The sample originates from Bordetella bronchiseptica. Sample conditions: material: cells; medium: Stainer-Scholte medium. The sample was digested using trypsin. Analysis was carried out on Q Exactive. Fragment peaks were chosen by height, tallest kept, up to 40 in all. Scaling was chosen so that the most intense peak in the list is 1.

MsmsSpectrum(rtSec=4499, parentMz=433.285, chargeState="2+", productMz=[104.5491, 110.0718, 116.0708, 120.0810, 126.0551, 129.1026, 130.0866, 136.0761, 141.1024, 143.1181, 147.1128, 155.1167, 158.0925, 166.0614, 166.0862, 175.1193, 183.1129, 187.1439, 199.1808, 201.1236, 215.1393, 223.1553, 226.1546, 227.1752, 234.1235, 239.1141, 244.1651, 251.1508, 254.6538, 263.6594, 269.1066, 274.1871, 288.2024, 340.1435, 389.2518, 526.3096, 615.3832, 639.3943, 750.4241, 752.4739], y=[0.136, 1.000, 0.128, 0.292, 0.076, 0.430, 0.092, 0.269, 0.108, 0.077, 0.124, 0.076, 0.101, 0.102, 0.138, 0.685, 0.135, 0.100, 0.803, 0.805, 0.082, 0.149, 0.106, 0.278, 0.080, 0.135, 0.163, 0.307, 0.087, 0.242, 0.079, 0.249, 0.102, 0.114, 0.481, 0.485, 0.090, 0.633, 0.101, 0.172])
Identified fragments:
- y1 +R, 175.1193
- y2 +I, 288.2024
- y3 +T, 389.2518
- y4 +H, 526.3096
- y4++, 263.6594
- y5 +L, 639.3943
- y6 +L, 752.4739
- b2 +LL, 227.1752
- y1-NH3, 158.0925
- y4-H2O++, 254.6538
- a2, 199.1808
- internal-TI-CO, 187.1439
- internal-TI, 215.1393
- internal-LH-CO, 223.1553
- internal-HT, 239.1141
- internal-LH, 251.1508
- imm. H, 110.0718
Top hit: LLLHTIR
Estimated confidence: 0.99
PTMs: none; Chemical formula: C40H72N12O9; Calculated monoisotopic mass: 864.5545 Da; Cleavages seen: 6 of 6; From protein: Ribonucleoside-diphosphate reductase (L490_4198, A0ABR4RHX3); Position in protein: 231-237; Species: Bordetella bronchiseptica; Precursor neutral mass: 864.555 Da; Order not shown by the fragments: none